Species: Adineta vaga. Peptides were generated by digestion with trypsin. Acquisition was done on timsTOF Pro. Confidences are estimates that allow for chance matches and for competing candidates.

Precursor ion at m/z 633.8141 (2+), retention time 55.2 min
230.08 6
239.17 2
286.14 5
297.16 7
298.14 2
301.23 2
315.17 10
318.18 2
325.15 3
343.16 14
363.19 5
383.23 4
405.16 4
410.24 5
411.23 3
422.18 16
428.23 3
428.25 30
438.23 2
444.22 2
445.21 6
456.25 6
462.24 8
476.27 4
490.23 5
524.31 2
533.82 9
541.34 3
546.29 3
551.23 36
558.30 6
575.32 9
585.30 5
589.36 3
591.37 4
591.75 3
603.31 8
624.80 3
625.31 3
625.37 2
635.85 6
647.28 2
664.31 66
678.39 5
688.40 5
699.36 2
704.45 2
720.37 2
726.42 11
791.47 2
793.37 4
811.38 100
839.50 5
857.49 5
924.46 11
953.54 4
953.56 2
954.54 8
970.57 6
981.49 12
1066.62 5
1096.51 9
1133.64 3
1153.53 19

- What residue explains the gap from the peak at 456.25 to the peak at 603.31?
  The peaks are 147.06 apart, matching phenylalanine (F) with residue mass 147.07.

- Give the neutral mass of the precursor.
  1265.614 Da [(m/z − 1.00728) × 2].

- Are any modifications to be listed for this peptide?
  Yes, the peptide has carbamidomethylation on C10.

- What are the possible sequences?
  1. LGDGLFLESC[+57.0215]R	99%

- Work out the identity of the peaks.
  {"y3 +SC[+57.0215]R": 422.18, "y4 +E": 551.23, "y5 +L": 664.31, "y6 +F": 811.38, "y7 +L": 924.46, "y8 +G": 981.49, "y9 +D": 1096.51, "y10 +G": 1153.53, "b3 +LGD": 286.14, "b4 +G": 343.16, "b5 +L": 456.25, "b6 +F": 603.31, "y5-17": 647.28, "y6-18": 793.37, "b4-18": 325.15, "b5-18": 438.23, "b6-18": 585.30, "a4": 315.17, "a5": 428.25, "a6": 575.32, "p-18^2": 624.80, "internal-GDG": 230.08, "internal-GLF": 318.18}

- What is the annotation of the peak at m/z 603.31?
  The ion b6 gives the peak at m/z 603.31; it corresponds to the first 6 residues (LGDGLF), charge 1+.

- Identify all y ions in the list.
  y3, y4, y5, y6, y7, y8, y9 and y10.